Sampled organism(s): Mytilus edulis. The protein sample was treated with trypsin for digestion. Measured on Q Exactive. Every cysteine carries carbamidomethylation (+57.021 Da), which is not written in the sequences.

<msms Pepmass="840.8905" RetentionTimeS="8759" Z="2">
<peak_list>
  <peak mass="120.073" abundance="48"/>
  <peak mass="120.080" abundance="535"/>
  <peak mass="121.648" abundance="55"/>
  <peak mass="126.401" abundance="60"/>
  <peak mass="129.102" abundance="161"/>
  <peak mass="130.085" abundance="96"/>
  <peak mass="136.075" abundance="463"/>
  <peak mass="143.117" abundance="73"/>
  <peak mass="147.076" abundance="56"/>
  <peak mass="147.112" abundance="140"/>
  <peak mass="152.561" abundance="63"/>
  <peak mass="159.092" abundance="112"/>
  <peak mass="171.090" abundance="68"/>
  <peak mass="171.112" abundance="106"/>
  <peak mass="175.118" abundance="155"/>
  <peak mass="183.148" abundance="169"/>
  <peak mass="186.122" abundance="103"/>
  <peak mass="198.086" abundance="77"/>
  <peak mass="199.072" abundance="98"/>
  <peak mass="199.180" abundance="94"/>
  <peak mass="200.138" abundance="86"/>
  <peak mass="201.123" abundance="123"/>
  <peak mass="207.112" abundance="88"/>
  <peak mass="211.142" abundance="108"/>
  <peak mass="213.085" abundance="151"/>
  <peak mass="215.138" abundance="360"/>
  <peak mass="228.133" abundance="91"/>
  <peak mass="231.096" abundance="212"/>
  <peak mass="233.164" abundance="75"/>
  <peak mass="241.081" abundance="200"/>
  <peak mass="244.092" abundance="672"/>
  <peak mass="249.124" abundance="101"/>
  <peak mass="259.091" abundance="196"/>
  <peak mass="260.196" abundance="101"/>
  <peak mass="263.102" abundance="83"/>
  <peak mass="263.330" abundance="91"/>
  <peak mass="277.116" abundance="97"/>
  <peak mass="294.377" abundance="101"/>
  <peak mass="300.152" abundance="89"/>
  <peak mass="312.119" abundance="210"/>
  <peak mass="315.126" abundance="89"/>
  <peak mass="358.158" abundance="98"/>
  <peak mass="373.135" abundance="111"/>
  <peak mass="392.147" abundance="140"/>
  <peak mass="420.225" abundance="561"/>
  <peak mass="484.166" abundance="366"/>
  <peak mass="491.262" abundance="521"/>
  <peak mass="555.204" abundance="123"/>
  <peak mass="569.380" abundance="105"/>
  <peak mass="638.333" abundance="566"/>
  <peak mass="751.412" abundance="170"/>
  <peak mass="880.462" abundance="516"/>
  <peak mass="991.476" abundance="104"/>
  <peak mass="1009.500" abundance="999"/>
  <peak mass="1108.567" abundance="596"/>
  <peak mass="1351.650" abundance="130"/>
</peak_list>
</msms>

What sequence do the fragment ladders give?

Neutral precursor mass: 1679.766 Da, from m/z 840.8905 at charge 2+.

y series, read from the C-terminus, beginning at water plus a proton (19.018):
y1 147.112: +128.094 = K
y2 260.196: +113.084 = L/I
y3 420.225: +160.029 = C(+57.02)
y4 491.262: +71.037 = A
y5 638.333: +147.071 = F
y6 751.412: +113.079 = L/I
y7 880.462: +129.050 = E
y8 1009.500: +129.038 = E
y9 1108.567: +99.067 = V
y? 1351.650: +243.083 = a gap that may be D + Q, or E + N, or G + W (this step gives no order)
Gap between the last y ion and the whole peptide (MH+): 329.12 = an unassigned stretch

That gives [329.12 Da][243.083 Da]VEELFACLK; these steps do not settle the rest. I and L are not distinguished.

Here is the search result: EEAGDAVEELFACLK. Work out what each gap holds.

329.12 Da is EEA, whose residues add up to 329.122.
243.083 Da is GDA, whose residues add up to 243.086.
The peptide's calculated mass is 1679.771 Da.

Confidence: confident
Fragment matches:
120.080 → immonium F
129.102 → y1-H2O
130.085 → y1-NH3
143.117 → int(AV-CO)
147.112 → y1
171.112 → int(AV)
231.096 → a2
241.081 → b2-H2O
244.092 → int(AGD)
259.091 → b2
260.196 → y2
300.152 → int(AVE)
312.119 → b3-H2O
315.126 → int(AGDA)
358.158 → int(VEE)
373.135 → int(EAGD)
420.225 → y3
484.166 → b5-H2O
491.262 → y4
555.204 → b6-H2O
638.333 → y5
751.412 → y6
880.462 → y7
1009.500 → y8
1108.567 → y9
1351.650 → y12